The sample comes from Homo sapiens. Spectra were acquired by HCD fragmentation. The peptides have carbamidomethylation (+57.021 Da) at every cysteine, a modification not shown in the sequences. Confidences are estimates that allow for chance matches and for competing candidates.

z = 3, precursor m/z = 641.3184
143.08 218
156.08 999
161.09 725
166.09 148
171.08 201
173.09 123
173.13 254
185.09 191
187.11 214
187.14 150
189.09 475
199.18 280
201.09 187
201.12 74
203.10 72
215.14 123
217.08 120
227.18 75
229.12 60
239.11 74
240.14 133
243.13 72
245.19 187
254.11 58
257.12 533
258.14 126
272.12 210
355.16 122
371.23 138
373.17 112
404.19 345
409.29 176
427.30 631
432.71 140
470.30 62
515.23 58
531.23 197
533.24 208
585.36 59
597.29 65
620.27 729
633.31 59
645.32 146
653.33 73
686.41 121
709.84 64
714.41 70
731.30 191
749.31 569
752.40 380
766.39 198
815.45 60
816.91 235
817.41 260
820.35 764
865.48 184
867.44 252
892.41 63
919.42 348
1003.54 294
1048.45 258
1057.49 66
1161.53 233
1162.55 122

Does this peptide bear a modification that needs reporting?
Negative.

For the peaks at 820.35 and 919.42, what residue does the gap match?
They sit 99.07 apart, and that matches valine (V) (residue mass 99.07).

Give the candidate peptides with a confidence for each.
TSTTLEKLEVAESEFTH [99%]

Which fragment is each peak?
156.08 y(1)+, 161.09 a(2)+, 171.08 b(2)-H2O+, 173.09 AE-CO internal, 185.09 TT-H2O internal, 187.14 TL-CO internal, 189.09 b(2)+, 201.09 AE internal, 201.12 EV-CO internal, 203.10 TT internal, 215.14 TL internal, 217.08 ES internal, 229.12 EV internal, 239.11 y(2)-H2O+, 240.14 EK-H2O internal, 243.13 LE internal, 257.12 y(2)+, 258.14 EK internal, 272.12 b(3)-H2O+, 371.23 LEK internal, 373.17 b(4)-H2O+, 404.19 y(3)+, 470.30 KLEV internal, 515.23 y(4)-H2O+, 533.24 y(4)+, 620.27 y(5)+, 633.31 b(6)+, 645.32 y(11)++, 709.84 y(12)++, 731.30 y(6)-H2O+, 749.31 y(6)+, 766.39 y(13)++, 816.91 y(14)++, 817.41 y(14)++ M+1, 820.35 y(7)+, 867.44 y(15)++, 919.42 y(8)+, 1003.54 b(9)+, 1048.45 y(9)+, 1161.53 y(10)+